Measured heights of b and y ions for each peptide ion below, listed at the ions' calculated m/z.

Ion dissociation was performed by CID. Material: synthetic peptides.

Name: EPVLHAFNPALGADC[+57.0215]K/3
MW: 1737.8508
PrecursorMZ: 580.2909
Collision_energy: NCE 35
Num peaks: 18
307.143 36 y2
332.160 95 y6²⁺
416.205 166 y8²⁺
422.170 48 y3
473.227 36 y9²⁺
493.208 131 y4
503.261 12 b9²⁺
538.780 155 b10²⁺
550.229 999 y5
595.322 166 b11²⁺
623.833 36 b12²⁺
650.809 36 y12²⁺
659.351 24 b13²⁺
663.313 666 y6
716.865 24 b14²⁺
734.350 48 y7
831.403 48 y8
908.462 12 b8

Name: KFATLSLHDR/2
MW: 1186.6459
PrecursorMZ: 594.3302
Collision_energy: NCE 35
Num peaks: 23
175.119 102 y1
276.171 77 b2
290.146 64 y2
314.164 26 y5²⁺
347.208 51 b3
370.706 38 y6²⁺
421.230 90 y7²⁺
427.205 192 y3
448.255 51 b4
456.749 128 y8²⁺
507.274 26 b9²⁺
530.283 922 y9²⁺
540.289 218 y4
561.340 999 b5
627.321 589 y5
648.372 51 b6
740.405 307 y6
761.456 90 b7
841.453 397 y7
898.515 64 b8
912.490 756 y8
1013.541 346 b9
1059.558 679 y9

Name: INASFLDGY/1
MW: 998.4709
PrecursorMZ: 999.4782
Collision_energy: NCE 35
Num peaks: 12
299.171 20 b3
354.130 40 y3
386.203 40 b4
467.214 70 y4
533.272 400 b5
614.282 290 y5
646.356 450 b6
701.314 230 y6
761.383 999 b7
772.351 300 y7
818.404 579 b8
886.394 60 y8

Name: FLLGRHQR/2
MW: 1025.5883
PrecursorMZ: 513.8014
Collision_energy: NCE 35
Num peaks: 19
175.119 571 y1
261.160 482 b2
294.187 54 b5²⁺
298.672 89 y4²⁺
303.178 250 y2
327.183 161 y5²⁺
362.716 107 b6²⁺
374.244 125 b3
383.725 446 y6²⁺
426.746 268 b7²⁺
431.265 250 b4
440.236 999 y3
587.366 375 b5
596.338 125 y4
653.359 214 y5
724.425 285 b6
766.443 196 y6
852.484 803 b7
879.527 125 y7

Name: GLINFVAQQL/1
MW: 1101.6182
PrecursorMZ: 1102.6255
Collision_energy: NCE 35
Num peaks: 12
388.219 10 y3
459.256 20 y4
545.308 40 b5
558.325 60 y5
644.377 210 b6
705.393 60 y6
715.414 180 b7
819.436 70 y7
843.472 490 b8
932.520 50 y8
971.531 999 b9
1045.604 10 y9

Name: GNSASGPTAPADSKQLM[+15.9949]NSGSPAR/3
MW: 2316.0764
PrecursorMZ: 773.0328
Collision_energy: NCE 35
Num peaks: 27
330.141 10 b4
343.209 20 y3
417.173 20 b5
474.194 20 b6
487.262 20 y5
574.294 30 y6
646.325 130 y12²⁺
672.295 20 b8
688.337 50 y7
703.838 50 y13²⁺
739.357 20 y14²⁺
741.863 20 b16²⁺
743.332 70 b9
787.883 769 y15²⁺
815.380 10 b17²⁺
823.402 160 y16²⁺
835.373 40 y8
873.926 40 y17²⁺
922.452 969 y18²⁺
948.457 20 y9
950.963 909 y19²⁺
987.945 10 b21²⁺
994.479 999 y20²⁺
1029.997 250 y21²⁺
1073.513 70 y22²⁺
1076.515 20 y10
1291.642 20 y12

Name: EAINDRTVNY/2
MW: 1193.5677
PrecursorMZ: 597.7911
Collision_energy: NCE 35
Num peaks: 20
182.081 70 y1
201.087 50 b2
296.124 659 y2
314.171 40 b3
395.193 50 y3
428.214 20 b4
441.209 80 y7²⁺
496.240 50 y4
497.751 250 y8²⁺
507.254 470 b9²⁺
533.270 20 y9²⁺
543.241 30 b5
652.341 80 y5
699.342 70 b6
767.368 100 y6
800.390 60 b7
881.411 999 y7
899.458 729 b8
994.495 80 y8
1013.501 60 b9

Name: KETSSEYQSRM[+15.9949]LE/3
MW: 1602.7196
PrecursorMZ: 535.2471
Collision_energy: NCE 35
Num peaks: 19
261.145 40 y2
326.160 20 y5²⁺
390.189 80 y6²⁺
408.180 20 y3
413.185 50 b7²⁺
446.225 10 b4
471.721 70 y7²⁺
477.214 180 b8²⁺
520.730 50 b9²⁺
564.281 60 y4
598.781 60 b10²⁺
651.313 220 y5
662.299 170 b6
672.298 210 b11²⁺
728.840 999 b12²⁺
738.320 20 y12²⁺
779.372 70 y6
825.362 70 b7
953.421 10 b8

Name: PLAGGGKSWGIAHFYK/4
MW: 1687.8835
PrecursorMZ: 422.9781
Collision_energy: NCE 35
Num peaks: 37
147.113 20 y1
211.144 100 b2
282.181 50 b3
291.174 20 b7²⁺
297.655 110 y4²⁺
310.176 30 y2
333.174 140 y5²⁺
334.690 10 b8²⁺
370.191 40 y9³⁺
389.716 20 y6²⁺
396.224 20 b5
411.556 80 b13³⁺
450.903 30 y12³⁺
453.246 20 b6
456.240 50 b10²⁺
457.245 100 y3
460.579 30 b14³⁺
469.910 210 y13³⁺
493.589 999 y14³⁺
511.266 80 y8²⁺
512.782 40 b11²⁺
514.933 50 b15³⁺
531.284 260 y15³⁺
548.301 40 b12²⁺
554.782 130 y9²⁺
581.341 50 b7
594.303 100 y4
616.830 30 b13²⁺
618.830 10 y10²⁺
647.341 20 y11²⁺
665.341 140 y5
675.851 130 y12²⁺
690.365 20 b14²⁺
704.362 280 y13²⁺
739.881 90 y14²⁺
778.425 10 y6
835.446 30 y7

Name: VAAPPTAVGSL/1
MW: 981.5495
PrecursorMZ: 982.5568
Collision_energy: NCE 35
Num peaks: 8
537.303 60 b6
608.340 120 b7
644.361 30 y7
707.409 310 b8
741.414 999 y8
764.430 70 b9
812.451 210 y9
851.462 150 b10

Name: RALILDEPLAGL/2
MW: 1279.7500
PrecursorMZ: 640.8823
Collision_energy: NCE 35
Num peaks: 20
189.123 20 y2
260.160 80 y3
341.230 30 b3
454.314 240 b4
470.297 350 y5
511.306 200 b9²⁺
546.824 979 b10²⁺
567.398 290 b5
575.335 999 b11²⁺
599.340 70 y6
682.425 130 b6
714.367 70 y7
811.467 440 b7
827.451 120 y8
908.520 20 b8
940.535 30 y9
1021.604 410 b9
1053.619 20 y10
1092.641 210 b10
1149.663 70 b11

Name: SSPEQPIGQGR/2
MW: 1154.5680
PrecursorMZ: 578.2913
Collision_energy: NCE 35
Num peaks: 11
232.140 10 y2
401.167 10 b4
417.220 50 y4
491.259 999 y9²⁺
529.225 60 b5
530.305 10 y5
627.357 220 y6
739.362 20 b7
755.416 50 y7
924.442 10 b9
981.464 20 b10